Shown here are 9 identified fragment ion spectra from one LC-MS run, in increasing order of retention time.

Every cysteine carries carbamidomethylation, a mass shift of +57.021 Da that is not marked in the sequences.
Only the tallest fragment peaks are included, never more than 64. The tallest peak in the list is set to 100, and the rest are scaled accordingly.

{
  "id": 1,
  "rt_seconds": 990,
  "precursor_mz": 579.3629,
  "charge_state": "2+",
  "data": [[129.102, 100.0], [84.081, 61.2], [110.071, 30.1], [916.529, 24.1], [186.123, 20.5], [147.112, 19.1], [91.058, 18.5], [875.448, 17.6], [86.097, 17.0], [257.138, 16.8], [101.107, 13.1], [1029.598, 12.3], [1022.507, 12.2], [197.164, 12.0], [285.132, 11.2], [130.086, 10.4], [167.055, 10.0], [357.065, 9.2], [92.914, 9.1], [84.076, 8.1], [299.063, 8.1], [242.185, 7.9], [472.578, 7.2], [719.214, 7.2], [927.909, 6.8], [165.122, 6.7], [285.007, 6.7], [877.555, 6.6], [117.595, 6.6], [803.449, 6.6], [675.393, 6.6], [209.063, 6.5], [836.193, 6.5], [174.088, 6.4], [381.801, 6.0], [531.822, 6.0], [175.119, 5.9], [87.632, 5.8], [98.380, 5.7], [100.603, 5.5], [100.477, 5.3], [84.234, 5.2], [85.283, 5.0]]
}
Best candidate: KLLQETLGKK
Conf.: 0.90
Mass error: -5.8 ppm; Matched intensity: 48%; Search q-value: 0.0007
Interpreted peaks: 129.102 y1-H2O; 84.081 imm(K-NH3); 916.529 y8; 147.112 y1; 86.097 imm(L/I); 101.107 a1; 1029.598 y9; 130.086 y1-NH3; 242.185 b2; 803.449 y7; 675.393 y6

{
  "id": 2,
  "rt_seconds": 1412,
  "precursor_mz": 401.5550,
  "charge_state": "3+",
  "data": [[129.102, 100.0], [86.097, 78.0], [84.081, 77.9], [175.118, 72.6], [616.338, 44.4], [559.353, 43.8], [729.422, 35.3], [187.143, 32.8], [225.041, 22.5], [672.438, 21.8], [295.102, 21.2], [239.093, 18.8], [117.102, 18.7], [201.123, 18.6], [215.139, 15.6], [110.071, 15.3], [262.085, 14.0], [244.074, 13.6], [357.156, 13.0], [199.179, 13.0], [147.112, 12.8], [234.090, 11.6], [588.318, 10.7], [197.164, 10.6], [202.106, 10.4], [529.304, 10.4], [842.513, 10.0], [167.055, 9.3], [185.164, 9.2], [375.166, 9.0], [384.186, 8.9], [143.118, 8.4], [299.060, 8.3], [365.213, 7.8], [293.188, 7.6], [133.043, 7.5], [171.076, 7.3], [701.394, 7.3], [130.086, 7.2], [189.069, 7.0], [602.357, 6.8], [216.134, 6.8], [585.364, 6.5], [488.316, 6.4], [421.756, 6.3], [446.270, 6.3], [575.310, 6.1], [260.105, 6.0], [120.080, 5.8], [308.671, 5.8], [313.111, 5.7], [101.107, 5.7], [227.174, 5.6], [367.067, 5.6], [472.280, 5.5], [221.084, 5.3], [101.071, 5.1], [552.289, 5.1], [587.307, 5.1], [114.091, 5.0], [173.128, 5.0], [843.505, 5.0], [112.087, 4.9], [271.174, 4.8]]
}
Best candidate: VCTLLSKPER
Conf.: 0.99
Mass error: -4.8 ppm; Matched intensity: 40%; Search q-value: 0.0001
Interpreted peaks: 86.097 imm(L/I); 84.081 imm(K-NH3); 175.118 y1; 616.338 y5; 729.422 y6; 357.156 internal CTL-H2O; 529.304 y4; 375.166 internal CTL; 384.186 y3-NH3; 365.213 y6++; 133.043 imm(C(cam)); 421.756 y7++; 260.105 b2; 308.671 y5++; 101.107 imm(K); 472.280 y8++; 552.289 y9++; 112.087 imm(R-NH3)

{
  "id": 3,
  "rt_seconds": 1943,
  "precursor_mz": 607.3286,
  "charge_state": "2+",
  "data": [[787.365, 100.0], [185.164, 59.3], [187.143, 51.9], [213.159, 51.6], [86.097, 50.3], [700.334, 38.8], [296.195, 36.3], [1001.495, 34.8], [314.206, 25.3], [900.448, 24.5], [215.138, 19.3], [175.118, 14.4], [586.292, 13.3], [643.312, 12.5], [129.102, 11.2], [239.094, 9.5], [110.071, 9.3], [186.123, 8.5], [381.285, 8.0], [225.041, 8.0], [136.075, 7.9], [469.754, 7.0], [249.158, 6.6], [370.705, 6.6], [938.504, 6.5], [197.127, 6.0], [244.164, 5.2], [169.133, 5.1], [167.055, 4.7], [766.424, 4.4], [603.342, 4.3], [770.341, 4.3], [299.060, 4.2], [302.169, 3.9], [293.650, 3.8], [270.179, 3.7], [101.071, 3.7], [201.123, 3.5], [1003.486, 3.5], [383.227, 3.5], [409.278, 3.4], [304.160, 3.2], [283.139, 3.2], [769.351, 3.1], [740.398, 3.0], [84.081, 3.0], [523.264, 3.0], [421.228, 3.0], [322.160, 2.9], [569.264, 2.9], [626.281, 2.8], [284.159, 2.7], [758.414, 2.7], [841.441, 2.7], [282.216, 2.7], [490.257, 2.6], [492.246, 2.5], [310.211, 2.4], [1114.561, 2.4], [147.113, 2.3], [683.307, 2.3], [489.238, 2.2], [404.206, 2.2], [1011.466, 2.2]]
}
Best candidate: VLTISGGPGQER
Conf.: 0.99
Mass error: -3.0 ppm; Matched intensity: 78%; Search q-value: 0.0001
Interpreted peaks: 787.365 y8; 185.164 a2; 187.143 internal LT-CO; 213.159 b2; 86.097 imm(L/I); 700.334 y7; 296.195 b3-H2O; 1001.495 y10; 314.206 b3; 900.448 y9; 215.138 internal LT; 175.118 y1; 586.292 y5; 643.312 y6; 197.127 internal LT-H2O; 770.341 y8-NH3; 302.169 internal TIS; 101.071 imm(Q); 201.123 internal IS; 409.278 b4-H2O; 304.160 y2; 283.139 internal PGQ; 769.351 y8-H2O; 322.160 y6++; 569.264 y5-NH3; 626.281 y6-NH3; 284.159 internal TIS-H2O; 492.246 y10-H2O++; 683.307 y7-NH3; 489.238 y4

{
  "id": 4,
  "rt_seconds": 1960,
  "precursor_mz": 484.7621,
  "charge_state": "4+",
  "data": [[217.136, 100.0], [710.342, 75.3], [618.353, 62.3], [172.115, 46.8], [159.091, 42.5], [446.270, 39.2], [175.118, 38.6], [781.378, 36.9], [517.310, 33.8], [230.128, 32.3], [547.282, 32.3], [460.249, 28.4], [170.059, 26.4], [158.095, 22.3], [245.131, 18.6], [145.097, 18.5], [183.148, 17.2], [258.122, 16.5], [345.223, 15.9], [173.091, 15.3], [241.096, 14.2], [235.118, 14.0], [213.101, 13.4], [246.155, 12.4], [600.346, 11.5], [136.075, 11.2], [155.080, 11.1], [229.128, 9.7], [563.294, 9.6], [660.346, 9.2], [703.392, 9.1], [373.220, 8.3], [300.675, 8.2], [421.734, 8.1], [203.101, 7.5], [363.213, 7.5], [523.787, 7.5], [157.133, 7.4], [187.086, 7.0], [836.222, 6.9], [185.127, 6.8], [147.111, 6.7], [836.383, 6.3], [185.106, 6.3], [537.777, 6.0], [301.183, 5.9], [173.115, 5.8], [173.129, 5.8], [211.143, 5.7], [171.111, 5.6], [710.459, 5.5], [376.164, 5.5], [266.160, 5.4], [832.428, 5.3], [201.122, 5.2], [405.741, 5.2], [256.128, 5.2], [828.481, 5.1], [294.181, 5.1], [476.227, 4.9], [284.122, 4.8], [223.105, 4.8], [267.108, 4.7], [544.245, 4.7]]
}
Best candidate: MIATEPHKAEPITATVAR
Conf.: 0.90
Mass error: -2.8 ppm; Matched intensity: 37%; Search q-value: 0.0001
Interpreted peaks: 217.136 a2; 618.353 y6; 446.270 y4; 175.118 y1; 517.310 y5; 245.131 b2; 345.223 y3; 246.155 y2; 600.346 y6-H2O; 229.128 y2-NH3; 563.294 internal PHKAE; 660.346 internal PHKAEP; 300.675 y6-H2O++; 363.213 internal PHK; 173.115 y3++; 405.741 y8-H2O++
Looks chimeric with: WAYSPTSR (2+, m/z 484.23): 258.122 b2; 460.249 y4; 547.282 y5; 710.342 y6; 781.378 y7

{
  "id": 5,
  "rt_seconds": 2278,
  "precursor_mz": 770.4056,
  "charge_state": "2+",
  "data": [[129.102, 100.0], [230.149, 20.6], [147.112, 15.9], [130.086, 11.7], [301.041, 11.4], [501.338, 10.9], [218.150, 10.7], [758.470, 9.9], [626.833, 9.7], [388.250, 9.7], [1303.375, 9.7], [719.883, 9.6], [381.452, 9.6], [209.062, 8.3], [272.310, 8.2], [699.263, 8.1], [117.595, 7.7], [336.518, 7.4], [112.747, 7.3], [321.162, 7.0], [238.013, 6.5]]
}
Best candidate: TKEEMYKELGLAK
Conf.: 0.99
Mass error: -3.1 ppm; Matched intensity: 66%; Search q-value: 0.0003
Interpreted peaks: 129.102 y1-H2O; 230.149 b2; 147.112 y1; 130.086 y1-NH3; 501.338 y5; 218.150 y2; 758.470 y7; 388.250 y4; 719.883 y12++

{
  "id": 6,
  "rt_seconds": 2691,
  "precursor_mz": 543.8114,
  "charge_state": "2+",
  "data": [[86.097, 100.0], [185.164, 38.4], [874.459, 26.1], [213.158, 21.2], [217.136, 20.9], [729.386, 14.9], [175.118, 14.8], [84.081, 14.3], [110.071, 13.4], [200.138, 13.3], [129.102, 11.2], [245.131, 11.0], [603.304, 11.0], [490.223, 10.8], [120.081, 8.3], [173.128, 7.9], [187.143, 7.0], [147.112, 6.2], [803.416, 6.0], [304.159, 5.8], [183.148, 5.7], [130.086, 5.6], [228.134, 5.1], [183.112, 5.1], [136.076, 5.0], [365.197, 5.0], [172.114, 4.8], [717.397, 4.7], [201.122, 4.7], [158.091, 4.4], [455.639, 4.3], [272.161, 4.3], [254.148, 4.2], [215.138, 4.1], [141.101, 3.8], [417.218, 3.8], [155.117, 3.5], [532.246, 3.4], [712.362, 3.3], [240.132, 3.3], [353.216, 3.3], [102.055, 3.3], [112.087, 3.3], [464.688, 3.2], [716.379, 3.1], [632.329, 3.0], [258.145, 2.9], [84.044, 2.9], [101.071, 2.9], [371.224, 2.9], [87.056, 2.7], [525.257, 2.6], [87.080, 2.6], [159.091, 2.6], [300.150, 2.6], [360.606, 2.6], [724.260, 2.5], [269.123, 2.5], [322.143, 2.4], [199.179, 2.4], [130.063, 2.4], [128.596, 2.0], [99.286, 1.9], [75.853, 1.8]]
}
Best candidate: IVASILGEER
Conf.: 0.99
Mass error: +0.2 ppm; Matched intensity: 56%; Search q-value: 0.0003
Interpreted peaks: 86.097 imm(L/I); 185.164 a2; 874.459 y8; 213.158 b2; 175.118 y1; 603.304 y5; 490.223 y4; 173.128 internal SI-CO; 803.416 y7; 304.159 y2; 183.112 internal SI-H2O; 201.122 internal SI; 158.091 y1-NH3; 272.161 internal ASI; 254.148 internal ASI-H2O; 240.132 internal VAS-H2O; 353.216 b4-H2O; 102.055 imm(E); 112.087 imm(R-NH3); 716.379 y6; 258.145 internal VAS; 84.044 imm(E-H2O); 371.224 b4

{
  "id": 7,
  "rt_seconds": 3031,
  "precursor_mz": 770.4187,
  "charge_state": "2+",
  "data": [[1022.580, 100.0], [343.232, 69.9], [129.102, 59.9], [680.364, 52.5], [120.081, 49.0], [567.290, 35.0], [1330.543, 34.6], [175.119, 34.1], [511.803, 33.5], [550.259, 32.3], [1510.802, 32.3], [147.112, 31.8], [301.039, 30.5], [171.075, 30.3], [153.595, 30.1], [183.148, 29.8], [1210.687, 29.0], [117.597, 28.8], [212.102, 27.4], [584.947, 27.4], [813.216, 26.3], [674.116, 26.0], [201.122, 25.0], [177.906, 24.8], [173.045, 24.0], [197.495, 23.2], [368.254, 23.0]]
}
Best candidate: LSSTEPNLQNIPVK
Conf.: 0.90
Mass error: -4.9 ppm; Matched intensity: 28%; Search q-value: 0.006
Interpreted peaks: 343.232 y3; 129.102 y1-H2O; 680.364 internal PNLQNI; 511.803 y9++; 147.112 y1; 201.122 b2

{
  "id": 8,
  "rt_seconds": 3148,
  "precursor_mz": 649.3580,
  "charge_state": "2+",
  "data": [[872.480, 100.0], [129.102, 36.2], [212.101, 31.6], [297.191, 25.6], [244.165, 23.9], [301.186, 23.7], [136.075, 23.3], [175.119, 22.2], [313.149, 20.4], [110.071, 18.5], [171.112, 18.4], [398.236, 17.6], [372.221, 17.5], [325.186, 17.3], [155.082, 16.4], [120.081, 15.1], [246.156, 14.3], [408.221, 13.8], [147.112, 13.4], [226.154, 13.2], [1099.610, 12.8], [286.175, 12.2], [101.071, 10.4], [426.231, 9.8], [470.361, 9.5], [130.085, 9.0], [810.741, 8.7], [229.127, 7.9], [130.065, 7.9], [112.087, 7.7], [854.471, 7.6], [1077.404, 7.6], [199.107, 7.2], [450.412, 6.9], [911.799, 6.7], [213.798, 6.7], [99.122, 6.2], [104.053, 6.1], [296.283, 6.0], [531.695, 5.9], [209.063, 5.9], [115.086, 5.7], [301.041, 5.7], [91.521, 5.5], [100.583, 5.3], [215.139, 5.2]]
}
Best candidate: TPGGLPSTVLEAR
Conf.: 0.90
Mass error: -1.8 ppm; Matched intensity: 46%; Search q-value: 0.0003
Interpreted peaks: 872.480 y8; 212.101 internal PGG; 175.119 y1; 313.149 b4; 171.112 a2; 398.236 a5; 325.186 internal PGGL; 246.156 y2; 408.221 b5-H2O; 1099.610 y11; 426.231 b5; 229.127 y2-NH3; 112.087 imm(R-NH3); 854.471 y8-H2O; 199.107 b2

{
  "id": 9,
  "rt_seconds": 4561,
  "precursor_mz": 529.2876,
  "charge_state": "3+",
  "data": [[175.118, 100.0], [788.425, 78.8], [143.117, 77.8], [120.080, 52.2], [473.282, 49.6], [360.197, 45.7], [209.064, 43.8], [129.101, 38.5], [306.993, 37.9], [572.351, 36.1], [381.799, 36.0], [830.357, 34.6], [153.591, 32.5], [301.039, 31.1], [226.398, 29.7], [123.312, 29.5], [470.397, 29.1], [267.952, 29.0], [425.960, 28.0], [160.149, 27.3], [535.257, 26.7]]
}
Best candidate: AVDSGGVLVSEVLANR
Conf.: 0.90
Mass error: -3.9 ppm; Matched intensity: 43%; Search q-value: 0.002
Interpreted peaks: 175.118 y1; 788.425 y7; 143.117 a2; 473.282 y4; 360.197 y3; 572.351 y5

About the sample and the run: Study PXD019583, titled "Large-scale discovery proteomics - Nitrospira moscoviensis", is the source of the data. The sample was sourced from Nitrospira moscoviensis. Recorded for this sample: run type: fraction series; strain: M-1; genome: NZ_CP011801.1; material: cells; medium: NOB mineral salts medium with nitrite; setting: membrane bioreactor, steady state; extract: soluble protein fraction, high pH reversed-phase fractionated; fraction: high pH fraction 4. Proteins were digested with trypsin. MS/MS acquired on Q Exactive.